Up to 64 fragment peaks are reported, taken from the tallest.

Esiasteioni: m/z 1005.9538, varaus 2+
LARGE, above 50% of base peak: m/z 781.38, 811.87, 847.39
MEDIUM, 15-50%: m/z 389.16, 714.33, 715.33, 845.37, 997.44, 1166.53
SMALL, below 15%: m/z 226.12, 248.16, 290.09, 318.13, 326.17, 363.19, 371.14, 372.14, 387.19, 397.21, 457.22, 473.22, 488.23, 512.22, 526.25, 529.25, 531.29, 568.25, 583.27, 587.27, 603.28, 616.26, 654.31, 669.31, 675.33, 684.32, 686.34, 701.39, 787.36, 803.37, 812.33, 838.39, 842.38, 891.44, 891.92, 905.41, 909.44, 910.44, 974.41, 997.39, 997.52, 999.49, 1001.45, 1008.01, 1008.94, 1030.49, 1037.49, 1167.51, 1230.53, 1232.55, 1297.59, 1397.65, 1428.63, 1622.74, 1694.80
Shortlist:
#1 WMAPEVMEQQPTGYDTK (firm)
Calculated mass: 2009.8863 Da; Intensity explained: 72%; Bonds covered: 12 of 16; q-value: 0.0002; Peptide ends: one end was not made by the enzyme; Stretches of unproven order: W1-M2, P4-V6, T16-K17
Fragment ions:
| m/z | ion |
|---|---|
| 781.38 | y(7) |
| 811.87 | y(14)(2+) |
| 847.39 | y(15)(2+) |
| 389.16 | b(3) |
| 845.37 | b(7) |
| 997.44 | prec-NH3(2+) |
| 1166.53 | y(10) |
| 714.33 | b(6) |
| 318.13 | b(2) |
| 363.19 | y(3) |
| 326.17 | internal-PEV |
| 974.41 | b(8) |
| 526.25 | y(4) |
| 1297.59 | y(11) |
| 583.27 | y(5) |
| 1230.53 | b(10) |
| 838.39 | y(15)-H2O(2+) |
| 397.21 | internal-APEV |
| 684.32 | y(6) |
| 248.16 | y(2) |
| 686.34 | a(6) |
| 1037.49 | y(9) |
| 891.44 | y(8)-H2O |
| 910.44 | y(8) isotope |
| 909.44 | y(8) |
| 803.37 | y(14)-NH3(2+) |
| 1622.74 | y(14) |
| 1428.63 | b(12) |
| 226.12 | internal-QP |

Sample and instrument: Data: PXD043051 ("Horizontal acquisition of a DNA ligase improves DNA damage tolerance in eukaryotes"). organism=Adineta vaga. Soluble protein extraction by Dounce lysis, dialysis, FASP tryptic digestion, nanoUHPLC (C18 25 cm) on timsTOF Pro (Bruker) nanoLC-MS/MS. Sample conditions: material: whole animal soluble protein extract. The proteins were cleaved with trypsin. Instrument for these spectra: timsTOF Pro.